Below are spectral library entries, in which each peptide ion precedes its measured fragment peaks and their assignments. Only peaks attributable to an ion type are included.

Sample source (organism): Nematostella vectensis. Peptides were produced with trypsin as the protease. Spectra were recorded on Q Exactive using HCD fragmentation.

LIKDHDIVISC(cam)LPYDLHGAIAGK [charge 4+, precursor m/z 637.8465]
199.18 669 a2
204.13 183 y2
227.18 228 b2
258.14 166 y3-NH3
275.17 320 y3
343.14 221 internal ISC(cam)-H2O
361.15 224 internal ISC(cam)
361.69 399 b6²⁺
376.15 244 internal PYD
418.24 238 b7²⁺
467.77 274 b8²⁺
516.32 255 y6
522.78 114 y10²⁺
571.30 975 y11²⁺
626.29 109 internal PYDLH
627.85 191 y12²⁺
653.38 254 y7
722.38 362 b6
751.38 268 y14²⁺
835.47 255 b7
881.48 210 y9
934.54 352 b8
1044.55 179 y10
1141.60 999 y11
Match probability: 99%